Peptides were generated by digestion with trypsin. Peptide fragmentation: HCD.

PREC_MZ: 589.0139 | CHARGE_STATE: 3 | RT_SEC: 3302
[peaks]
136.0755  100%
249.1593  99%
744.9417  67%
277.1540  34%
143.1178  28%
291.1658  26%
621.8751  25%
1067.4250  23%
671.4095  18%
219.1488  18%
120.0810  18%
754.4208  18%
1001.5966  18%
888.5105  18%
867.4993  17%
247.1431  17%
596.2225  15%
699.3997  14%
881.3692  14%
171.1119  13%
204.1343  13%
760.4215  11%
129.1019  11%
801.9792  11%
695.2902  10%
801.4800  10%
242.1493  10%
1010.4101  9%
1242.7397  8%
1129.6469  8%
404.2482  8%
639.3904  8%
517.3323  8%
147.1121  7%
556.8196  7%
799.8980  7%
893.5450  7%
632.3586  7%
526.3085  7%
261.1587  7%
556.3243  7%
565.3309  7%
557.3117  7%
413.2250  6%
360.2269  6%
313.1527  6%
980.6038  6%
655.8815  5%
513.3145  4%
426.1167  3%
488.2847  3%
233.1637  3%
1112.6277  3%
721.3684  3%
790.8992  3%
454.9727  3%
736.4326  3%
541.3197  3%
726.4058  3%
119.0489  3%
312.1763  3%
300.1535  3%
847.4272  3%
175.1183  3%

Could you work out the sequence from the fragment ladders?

The neutral mass calculated from the precursor m/z 589.0139 and charge 3+ is 1764.020 Da.

y ions in order from the C-terminus, measured from water plus a proton (19.018):
y1 147.1121: +128.0943 = K
y2 204.1343: +57.0222 = G
y3 291.1658: +87.0315 = S
y4 404.2482: +113.0824 = L/I
y5 517.3323: +113.0841 = L/I
y6 632.3586: +115.0263 = D
y7 760.4215: +128.0629 = Q
y8 888.5105: +128.0890 = K
y9 1001.5966: +113.0861 = L/I
y10 1129.6469: +128.0503 = Q
y11 1242.7397: +113.0928 = L/I
From the end of the y ladder to the whole peptide (MH+): 522.29 = a gap, not read here

So far the sequence reads {522.29}LQLKQDLLSGK, with masses in place of the unread parts. L = Leu or Ile.

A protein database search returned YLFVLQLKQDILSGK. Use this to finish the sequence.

522.29 Da is YLFV, whose residues add up to 522.284.
The peptide's calculated mass is 1764.019 Da.

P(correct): 0.99
Annotated peaks: {"imm F": 120.0810, "y1-H2O+": 129.1019, "imm Y": 136.0755, "y1+": 147.1121, "y2+": 204.1343, "int. FV-CO": 219.1488, "int. LF-CO": 233.1637, "int. LQ": 242.1493, "int. FV": 247.1431, "a2+": 249.1593, "int. LF": 261.1587, "b2+": 277.1540, "y3+": 291.1658, "int. LFV": 360.2269, "y4+": 404.2482, "int. FVLQ": 488.2847, "y5+": 517.3323, "y10-H2O++": 556.3243, "y10-NH3++": 556.8196, "y10++": 565.3309, "y11++": 621.8751, "y6+": 632.3586, "y12++": 671.4095, "y13-NH3++": 736.4326, "y13++": 744.9417, "y7+": 760.4215, "y14++": 801.4800, "y14++ isotope": 801.9792, "y8+": 888.5105, "y9+": 1001.5966, "y10-NH3+": 1112.6277, "y10+": 1129.6469, "y11+": 1242.7397}